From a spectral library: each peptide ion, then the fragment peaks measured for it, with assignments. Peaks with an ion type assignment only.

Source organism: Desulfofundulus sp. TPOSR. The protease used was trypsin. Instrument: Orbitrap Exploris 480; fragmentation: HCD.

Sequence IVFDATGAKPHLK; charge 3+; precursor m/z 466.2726
(120.081, 44) (imm F)|(129.103, 16) (y1-H2O)|(130.087, 7) (y1-NH3)|(147.113, 15) (y1)|
(159.077, 3) (int. TG)|(173.093, 3) (int. AT)|(185.165, 100) (a2)|(187.072, 3) (int. DA)|
(213.161, 24) (b2)|(219.151, 12) (int. VF-CO)|(235.109, 12) (int. FD-CO)|(247.146, 5) (int. VF)|
(260.198, 12) (y2)|(263.103, 35) (int. FD)|(270.110, 2) (int. DAT-H2O)|(288.119, 3) (int. DAT)|
(334.141, 13) (int. FDA)|(348.206, 3) (int. PHL)|(362.172, 11) (int. VFD)|(375.739, 3) (y7^2+)|
(397.259, 5) (y3)|(417.255, 4) (y8-H2O^2+)|(426.259, 20) (y8^2+)|(435.191, 4) (int. FDAT)|
(452.772, 5) (y9-H2O^2+)|(461.779, 30) (y9^2+)|(476.300, 5) (y4-H2O)|(494.311, 37) (y4)|
(510.284, 8) (y10-H2O^2+)|(519.292, 25) (y10^2+)|(583.824, 16) (y11-H2O^2+)|(592.827, 90) (y11^2+)|
(622.406, 9) (y5)|(633.352, 3) (y12-H2O^2+)|(642.362, 22) (y12^2+)|(693.444, 9) (y6)|
(750.464, 45) (y7)|(851.514, 28) (y8)|(922.552, 20) (y9)|(1020.549, 3) (y10-NH3)|
(1037.580, 21) (y10)
Confidence: 99%

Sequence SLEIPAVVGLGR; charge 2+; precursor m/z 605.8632
(102.056, 2) (imm E)|(141.104, 1) (int. PA-CO)|(169.098, 3) (int. PA)|(173.129, 25) (a2)|
(175.121, 3) (y1)|(201.124, 32) (b2)|(215.140, 4) (int. LE-CO)|(225.124, 1) (int. LE-H2O)|
(243.136, 3) (int. LE)|(268.168, 2) (int. PAV)|(302.172, 2) (a3)|(330.167, 40) (b3)|
(367.234, 1) (int. PAVV)|(384.742, 12) (y8^2+)|(402.249, 4) (y4)|(415.255, 3) (a4)|
(441.283, 1) (y9^2+)|(443.255, 3) (b4)|(501.314, 5) (y5)|(600.387, 4) (y6)|
(671.426, 4) (y7)|(751.453, 2) (y8-NH3)|(768.476, 100) (y8)|(881.567, 8) (y9)|
(1010.601, 12) (y10)
Confidence: 99%